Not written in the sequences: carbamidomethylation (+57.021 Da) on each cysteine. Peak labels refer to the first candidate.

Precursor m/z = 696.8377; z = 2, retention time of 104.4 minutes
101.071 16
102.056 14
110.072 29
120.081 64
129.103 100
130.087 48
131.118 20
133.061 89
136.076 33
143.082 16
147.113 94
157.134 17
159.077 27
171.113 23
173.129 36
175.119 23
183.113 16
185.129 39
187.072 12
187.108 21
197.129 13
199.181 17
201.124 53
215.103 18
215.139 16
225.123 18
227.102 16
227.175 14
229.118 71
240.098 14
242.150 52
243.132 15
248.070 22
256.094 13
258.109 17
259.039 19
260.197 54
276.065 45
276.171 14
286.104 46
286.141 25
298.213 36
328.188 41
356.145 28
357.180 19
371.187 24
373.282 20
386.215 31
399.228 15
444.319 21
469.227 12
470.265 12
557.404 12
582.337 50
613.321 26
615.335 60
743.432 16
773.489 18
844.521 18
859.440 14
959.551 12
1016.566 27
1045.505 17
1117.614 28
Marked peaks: 147.11 [y1 +K], 260.20 [y2 +L], 373.28 [y3 +L], 444.32 [y4 +A], 557.40 [y5 +I], 773.49 [y7 +SE], 844.52 [y8 +A], 959.55 [y9 +D], 1016.57 [y10 +G], 1117.61 [y11 +T], 276.07 [b2 +DC], 129.10 [y1-H2O], 130.09 [y1-NH3], 248.07 [a2], 298.21 [int. IAL], 102.06 [Imm-E]
Sequences that fit: {"DCTGDASEIALLK": "high, 99%"}
Molecular formula: C57H97N15O23S; Backbone bonds with an ion: 10 of 12; Protein match: Sodium/potassium-transporting ATPase subunit alpha (eat-6, Q27461); Organism: Caenorhabditis elegans; Precursor neutral mass: 1391.661 Da; Order taken from the database: D1-C2, S7-E8

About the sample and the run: Species in the dataset: Caenorhabditis elegans and Homo sapiens. Peptides were generated by digestion with trypsin. Fragmentation: HCD; instrument: Q Exactive HF.